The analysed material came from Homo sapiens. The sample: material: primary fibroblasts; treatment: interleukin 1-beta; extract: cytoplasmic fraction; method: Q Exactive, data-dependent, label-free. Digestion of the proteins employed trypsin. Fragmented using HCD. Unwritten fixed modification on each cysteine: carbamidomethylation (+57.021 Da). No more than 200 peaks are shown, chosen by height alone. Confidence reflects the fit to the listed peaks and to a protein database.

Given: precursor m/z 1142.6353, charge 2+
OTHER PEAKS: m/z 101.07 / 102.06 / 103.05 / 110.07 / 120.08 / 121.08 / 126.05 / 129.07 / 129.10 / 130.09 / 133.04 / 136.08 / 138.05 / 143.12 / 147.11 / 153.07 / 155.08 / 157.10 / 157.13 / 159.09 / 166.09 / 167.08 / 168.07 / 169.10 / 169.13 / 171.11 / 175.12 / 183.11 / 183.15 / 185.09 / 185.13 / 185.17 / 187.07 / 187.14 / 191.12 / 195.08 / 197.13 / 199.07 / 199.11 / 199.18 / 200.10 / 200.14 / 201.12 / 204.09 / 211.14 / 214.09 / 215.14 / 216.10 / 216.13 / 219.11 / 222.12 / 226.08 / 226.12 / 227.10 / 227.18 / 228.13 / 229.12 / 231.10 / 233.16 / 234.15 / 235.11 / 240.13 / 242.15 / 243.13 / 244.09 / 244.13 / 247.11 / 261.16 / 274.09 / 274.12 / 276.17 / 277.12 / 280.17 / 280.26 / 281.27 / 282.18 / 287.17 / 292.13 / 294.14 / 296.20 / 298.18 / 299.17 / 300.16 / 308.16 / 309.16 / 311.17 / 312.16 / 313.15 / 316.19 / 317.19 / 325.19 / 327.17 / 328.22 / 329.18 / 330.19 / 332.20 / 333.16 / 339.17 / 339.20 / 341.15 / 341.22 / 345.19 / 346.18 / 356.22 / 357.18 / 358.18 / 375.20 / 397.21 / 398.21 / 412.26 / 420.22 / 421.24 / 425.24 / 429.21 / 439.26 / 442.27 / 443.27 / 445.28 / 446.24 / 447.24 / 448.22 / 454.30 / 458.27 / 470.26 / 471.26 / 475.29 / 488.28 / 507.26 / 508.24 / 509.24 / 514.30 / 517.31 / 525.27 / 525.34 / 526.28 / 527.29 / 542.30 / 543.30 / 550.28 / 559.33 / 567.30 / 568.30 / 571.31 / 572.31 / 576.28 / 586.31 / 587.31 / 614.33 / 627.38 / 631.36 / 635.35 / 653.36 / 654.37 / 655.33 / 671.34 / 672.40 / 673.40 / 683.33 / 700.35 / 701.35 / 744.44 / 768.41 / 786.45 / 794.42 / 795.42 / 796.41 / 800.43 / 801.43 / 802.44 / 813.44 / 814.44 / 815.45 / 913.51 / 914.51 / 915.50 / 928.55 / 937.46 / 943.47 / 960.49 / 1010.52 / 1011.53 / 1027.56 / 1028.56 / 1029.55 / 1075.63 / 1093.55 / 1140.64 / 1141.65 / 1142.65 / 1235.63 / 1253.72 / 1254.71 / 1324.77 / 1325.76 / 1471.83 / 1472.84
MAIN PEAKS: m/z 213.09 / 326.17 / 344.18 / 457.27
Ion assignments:
m/z 147.11: y1
m/z 234.15: y2
m/z 397.21: y3
m/z 525.27: y4
m/z 653.36: y5
m/z 800.43: y6
m/z 913.51: y7
m/z 1027.56: y8
m/z 1140.64: y9
m/z 1253.72: y10
m/z 1471.83: y12
m/z 231.10: b2
m/z 344.18: b3
m/z 457.27: b4
m/z 586.31: b5
m/z 700.35: b6
m/z 813.44: b7
m/z 960.49: b8
m/z 129.10: y1-H2O
m/z 130.09: y1-NH3
m/z 216.13: y2-H2O
m/z 507.26: y4-H2O
m/z 508.24: y4-NH3
m/z 635.35: y5-H2O
m/z 1010.52: y8-NH3
m/z 213.09: b2-H2O
m/z 326.17: b3-H2O
m/z 439.26: b4-H2O
m/z 568.30: b5-H2O
m/z 683.33: b6-NH3
m/z 795.42: b7-H2O
m/z 796.41: b7-NH3
m/z 943.47: b8-NH3
m/z 102.06: a1
m/z 316.19: a3
m/z 157.13: internal-AI-CO
m/z 185.13: internal-AI
m/z 187.14: internal-TL-CO
m/z 191.12: internal-FA-CO
m/z 197.13: internal-TL-H2O
m/z 199.18: internal-LL-CO
m/z 200.14: internal-NI-CO
m/z 215.14: internal-TL
m/z 216.10: internal-EN-CO
m/z 219.11: internal-FA
m/z 226.08: internal-EN-H2O
m/z 227.18: internal-LL
m/z 228.13: internal-NI
m/z 233.16: internal-IF-CO
m/z 243.13: internal-LE
m/z 244.09: internal-EN
m/z 261.16: internal-IF
m/z 276.17: internal-FK
m/z 292.13: internal-QY
m/z 328.22: internal-TLL
m/z 332.20: internal-IFA
m/z 339.17: internal-LEN-H2O
m/z 341.22: internal-IIN
m/z 356.22: internal-LLE
m/z 357.18: internal-LEN
m/z 375.20: internal-NIF
m/z 420.22: internal-KQY
m/z 445.28: internal-IFAI
m/z 446.24: internal-NIFA
m/z 454.30: internal-IINL
m/z 470.26: internal-LLEN
m/z 488.28: internal-INLF
m/z 517.31: internal-LFKQ
m/z 567.30: internal-FKQY
m/z 101.07: imm. Q
m/z 120.08: imm. F
m/z 136.08: imm. Y
m/z 121.08: imm. F 13C
m/z 214.09: b2-H2O 13C
m/z 317.19: a3 13C
m/z 327.17: b3-H2O 13C
m/z 345.19: b3 13C
m/z 398.21: y3 13C
m/z 447.24: internal-NIFA 13C
m/z 458.27: b4 13C
m/z 509.24: y4-NH3 13C
m/z 587.31: b5 13C
m/z 654.37: y5 13C
m/z 801.43: y6 13C
m/z 802.44: y6 13C2
m/z 814.44: b7 13C
m/z 914.51: y7 13C
m/z 1011.53: y8-NH3 13C
m/z 1028.56: y8 13C
m/z 1472.84: y12 13C
Hits:
#1 (ac)-STLLENIFAIINLFKQYSK, probability 99%
Elemental formula: C108H170N24O30 | Theoretical neutral mass: 2283.2515 Da | Mass error: +2.0 ppm | Matched intensity: 74% | Taxon: Homo sapiens | Precursor neutral mass: 2283.256 Da | Order not fixed by the main ion series: S1-T2